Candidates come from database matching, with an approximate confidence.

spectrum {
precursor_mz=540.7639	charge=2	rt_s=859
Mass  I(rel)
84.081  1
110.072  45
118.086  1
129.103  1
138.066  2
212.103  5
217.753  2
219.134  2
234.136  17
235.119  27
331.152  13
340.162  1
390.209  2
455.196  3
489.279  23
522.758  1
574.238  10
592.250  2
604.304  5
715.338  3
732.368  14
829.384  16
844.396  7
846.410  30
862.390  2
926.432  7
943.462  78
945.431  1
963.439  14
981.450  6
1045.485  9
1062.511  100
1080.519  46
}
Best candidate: HPNQDNRTV [99%]
Mods: none | Cleavages seen: 7 of 8 | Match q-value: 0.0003 | Measured neutral mass: 1079.513 Da | Stretches of unproven order: N6-R7
Peak assignments: y8 943.462, parent 1080.519, imm H 110.072, y7 846.410, b2 235.119, y4 489.279, y7-NH3 829.384, b8 963.439, y6 732.368, b3-H2O 331.152, b5-H2O 574.238, y8-NH3 926.432, y5 604.304, int PN 212.103, y6-NH3 715.338, b7 862.390, b5 592.250, y2 219.134, b8-H2O 945.431, int PNQ 340.162, y1 118.086

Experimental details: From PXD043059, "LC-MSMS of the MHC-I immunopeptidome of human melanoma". The analysed material came from Homo sapiens. Sample details: extract: MHC class I immunoprecipitated peptides. Protease treatment was omitted before the peptides were measured. The instrument was orbitrap.